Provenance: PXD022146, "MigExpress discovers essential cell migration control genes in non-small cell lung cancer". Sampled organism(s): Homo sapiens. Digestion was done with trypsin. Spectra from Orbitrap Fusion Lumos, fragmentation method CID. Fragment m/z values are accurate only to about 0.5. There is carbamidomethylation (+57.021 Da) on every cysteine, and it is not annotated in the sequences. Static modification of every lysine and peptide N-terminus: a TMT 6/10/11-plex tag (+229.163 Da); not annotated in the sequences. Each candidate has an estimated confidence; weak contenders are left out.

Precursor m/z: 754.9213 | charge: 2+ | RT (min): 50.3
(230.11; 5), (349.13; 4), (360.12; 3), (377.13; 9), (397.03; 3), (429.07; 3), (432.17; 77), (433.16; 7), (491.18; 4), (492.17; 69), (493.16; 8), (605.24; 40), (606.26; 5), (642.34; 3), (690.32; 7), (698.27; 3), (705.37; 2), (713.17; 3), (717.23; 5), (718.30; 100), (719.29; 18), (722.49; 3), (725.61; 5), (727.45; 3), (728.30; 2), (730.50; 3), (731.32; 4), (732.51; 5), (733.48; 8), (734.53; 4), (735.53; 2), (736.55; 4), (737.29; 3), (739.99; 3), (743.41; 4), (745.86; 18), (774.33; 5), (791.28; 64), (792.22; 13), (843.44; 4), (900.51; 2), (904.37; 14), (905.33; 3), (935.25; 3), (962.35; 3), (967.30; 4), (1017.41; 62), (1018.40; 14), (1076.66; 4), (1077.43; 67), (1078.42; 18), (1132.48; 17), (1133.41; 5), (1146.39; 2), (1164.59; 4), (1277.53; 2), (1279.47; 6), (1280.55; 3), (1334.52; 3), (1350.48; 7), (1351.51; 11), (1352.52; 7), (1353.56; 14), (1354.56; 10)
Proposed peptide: FDLIPFDSLGR - 0.99
Modifications: only the fixed ones | Formula: C68[13C]4H110N15[15N]O19 | Calculated monoisotopic mass: 1507.8238 Da | From protein: Protein WWC3 (WWC3, Q9ULE0) | Location: 537-547 | Stretches of unproven order: P5-F6
Fragment annotation:
(230.11; 5) <?>, (349.13; 4) <a1>, (360.12; 3) <?>, (377.13; 9) <b1>, (397.03; 3) <?>, (429.07; 3) <?>, (432.17; 77) <y4>, (433.16; 7) <y4 13C>, (491.18; 4) <?>, (492.17; 69) <b2>, (493.16; 8) <b2 13C>, (605.24; 40) <b3>, (606.26; 5) <b3 13C>, (642.34; 3) <?>, (690.32; 7) <a4>, (698.27; 3) <?>, (705.37; 2) <?>, (713.17; 3) <?>, (717.23; 5) <?>, (718.30; 100) <b4>, (719.29; 18) <b4 13C>, (722.49; 3) <?>, (725.61; 5) <?>, (727.45; 3) <?>, (728.30; 2) <?>, (730.50; 3) <?>, (731.32; 4) <?>, (732.51; 5) <?>, (733.48; 8) <?>, (734.53; 4) <?>, (735.53; 2) <?>, (736.55; 4) <?>, (737.29; 3) <?>, (739.99; 3) <?>, (743.41; 4) <?>, (745.86; 18) <precursor-18^2>, (774.33; 5) <y7-17>, (791.28; 64) <y7>, (792.22; 13) <y7 13C>, (843.44; 4) <?>, (900.51; 2) <?>, (904.37; 14) <y8>, (905.33; 3) <y8 13C>, (935.25; 3) <?>, (962.35; 3) <b6>, (967.30; 4) <?>, (1017.41; 62) <y9>, (1018.40; 14) <y9 13C>, (1076.66; 4) <?>, (1077.43; 67) <b7>, (1078.42; 18) <b7 13C>, (1132.48; 17) <y10>, (1133.41; 5) <y10 13C>, (1146.39; 2) <b8-18>, (1164.59; 4) <b8>, (1277.53; 2) <b9>, (1279.47; 6) <?>, (1280.55; 3) <?>, (1334.52; 3) <b10>, (1350.48; 7) <?>, (1351.51; 11) <?>, (1352.52; 7) <?>, (1353.56; 14) <?>, (1354.56; 10) <?>